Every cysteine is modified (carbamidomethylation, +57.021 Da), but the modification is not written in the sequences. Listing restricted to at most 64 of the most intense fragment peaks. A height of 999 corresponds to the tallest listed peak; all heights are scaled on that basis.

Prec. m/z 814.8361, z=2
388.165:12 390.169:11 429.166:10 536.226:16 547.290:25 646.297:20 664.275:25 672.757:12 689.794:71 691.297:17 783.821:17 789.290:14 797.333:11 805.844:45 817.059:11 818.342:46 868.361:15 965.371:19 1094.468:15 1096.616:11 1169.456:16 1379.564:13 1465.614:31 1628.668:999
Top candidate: YSHFEFGDGEDTPK (99%)
Modified residues: none | Calculated monoisotopic mass: 1627.6791 Da | Matched intensity: 21% | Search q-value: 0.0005 | Taxon: Periconia digitata
Fragment ions: 646.30 is y6, 818.34 is y8, 1094.47 is y10, 689.79 is y12^2, 1465.61 is y13, 388.17 is b3, 664.28 is b5, 868.36 is b7, 1169.46 is b10, 965.37 is b8-H2O, 805.84 is prec-H2O^2

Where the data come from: In terms of species, the sample is from Periconia digitata. Mycelium ground in liquid nitrogen, sequential Tris/NaCl/urea/guanidine extraction, reduction, alkylation, trypsin digestion, C18 cleanup; nanoUHPLC timsTOF Pro PASEF DDA, Aurora C18 column, 57 min gradient. Recorded for this sample: strain: Y3 (CNCM I-4278); material: mycelium. Digestion was done with trypsin. Mass spectrometer: timsTOF Pro.